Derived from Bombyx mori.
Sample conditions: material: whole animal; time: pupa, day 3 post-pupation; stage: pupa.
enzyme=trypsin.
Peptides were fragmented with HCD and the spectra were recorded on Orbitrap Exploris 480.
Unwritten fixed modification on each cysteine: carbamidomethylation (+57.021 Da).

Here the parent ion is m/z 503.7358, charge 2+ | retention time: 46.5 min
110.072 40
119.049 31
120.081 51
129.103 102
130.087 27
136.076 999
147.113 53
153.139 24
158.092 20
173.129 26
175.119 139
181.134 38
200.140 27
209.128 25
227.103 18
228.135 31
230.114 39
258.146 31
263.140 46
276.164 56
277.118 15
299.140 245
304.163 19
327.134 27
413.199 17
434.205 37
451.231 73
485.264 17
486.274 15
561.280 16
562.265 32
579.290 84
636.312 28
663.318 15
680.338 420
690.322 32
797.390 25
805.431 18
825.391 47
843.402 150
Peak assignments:
  120.081 immonium F
  136.076 immonium Y
  158.092 y(1)-NH3
  175.119 y(1)
  230.114 TQ internal
  277.118 FE internal
  299.140 a(2)
  304.163 y(2)
  327.134 b(2)
  413.199 y(6)-H2O++
  434.205 y(3)-NH3
  451.231 y(3)
  561.280 y(4)-H2O
  562.265 y(4)-NH3
  579.290 y(4)
  680.338 y(5)
  825.391 y(6)-H2O
  843.402 y(6)
Peptide call: YYTQFER
Match probability: 99%
Alternative assignments: none
Monoisotopic mass: 1005.4556 Da
Error: +1.4 ppm
Share of listed intensity explained: 77%
Bond coverage: 6 of 6
Measured neutral mass: 1005.457 Da